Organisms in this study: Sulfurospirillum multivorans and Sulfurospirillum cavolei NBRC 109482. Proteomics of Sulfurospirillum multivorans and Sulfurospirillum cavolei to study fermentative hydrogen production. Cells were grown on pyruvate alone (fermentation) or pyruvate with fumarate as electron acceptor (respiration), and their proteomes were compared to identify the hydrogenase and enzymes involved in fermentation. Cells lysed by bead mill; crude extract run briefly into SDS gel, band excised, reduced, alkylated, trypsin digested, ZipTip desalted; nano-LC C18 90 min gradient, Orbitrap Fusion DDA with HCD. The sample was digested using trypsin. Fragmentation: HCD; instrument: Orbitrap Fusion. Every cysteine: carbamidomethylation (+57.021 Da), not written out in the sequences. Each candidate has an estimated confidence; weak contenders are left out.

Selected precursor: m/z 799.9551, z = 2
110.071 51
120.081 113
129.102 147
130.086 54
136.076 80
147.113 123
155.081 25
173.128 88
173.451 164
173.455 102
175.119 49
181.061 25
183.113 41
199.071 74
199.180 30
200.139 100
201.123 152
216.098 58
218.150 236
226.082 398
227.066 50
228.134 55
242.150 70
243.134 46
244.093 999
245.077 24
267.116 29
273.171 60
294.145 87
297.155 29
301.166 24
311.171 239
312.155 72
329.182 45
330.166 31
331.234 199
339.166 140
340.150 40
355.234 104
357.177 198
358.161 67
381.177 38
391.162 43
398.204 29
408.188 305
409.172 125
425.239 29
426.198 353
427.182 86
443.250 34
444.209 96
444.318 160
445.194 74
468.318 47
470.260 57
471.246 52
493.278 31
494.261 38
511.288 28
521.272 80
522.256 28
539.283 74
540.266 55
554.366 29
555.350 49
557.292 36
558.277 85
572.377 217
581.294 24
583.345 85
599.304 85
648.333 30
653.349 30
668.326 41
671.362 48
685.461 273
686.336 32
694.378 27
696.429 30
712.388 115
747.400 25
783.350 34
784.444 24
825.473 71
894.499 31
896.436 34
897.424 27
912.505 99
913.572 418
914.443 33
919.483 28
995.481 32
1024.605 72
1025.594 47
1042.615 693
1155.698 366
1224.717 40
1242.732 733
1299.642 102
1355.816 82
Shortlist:
  ENISLEDIIQIIAK (99%)
Elemental formula: C71H123N17O24
Calculated mass: 1597.8927 Da
Bonds covered: 11 of 13
Precursor neutral mass: 1597.896 Da
Interpreted peaks: y1-H2O = 129.102 | y1-NH3 = 130.086 | y1 = 147.113 | y2-H2O = 200.139 | y2-NH3 = 201.123 | a2 = 216.098 | y2 = 218.150 | b2-H2O = 226.082 | b2-NH3 = 227.066 | int(NI) = 228.134 | int(IQ) = 242.150 | int(LE) = 243.134 | b2 = 244.093 | int(ED) = 245.077 | int(SLE-H2O) = 312.155 | a3 = 329.182 | int(SLE) = 330.166 | y3 = 331.234 | b3-H2O = 339.166 | b3-NH3 = 340.150 | int(IIQ) = 355.234 | b3 = 357.177 | int(LED) = 358.161 | b4-H2O = 426.198 | b4-NH3 = 427.182 | int(ISLE) = 443.250 | b4 = 444.209 | y4 = 444.318 | int(SLED) = 445.194 | int(IIQI) = 468.318 | int(DIIQ) = 470.260 | int(LEDI) = 471.246 | b5-H2O = 539.283 | b5-NH3 = 540.266 | y5-NH3 = 555.350 | b5 = 557.292 | y5 = 572.377 | b6-H2O = 668.326 | y6 = 685.461 | b6 = 686.336 | b7-H2O = 783.350 | b8-H2O = 896.436 | b8-NH3 = 897.424 | y8 = 913.572 | b8 = 914.443 | y9-H2O = 1024.605 | y9-NH3 = 1025.594 | y9 = 1042.615 | y10 = 1155.698 | y11-H2O = 1224.717 | y11 = 1242.732 | y12 = 1355.816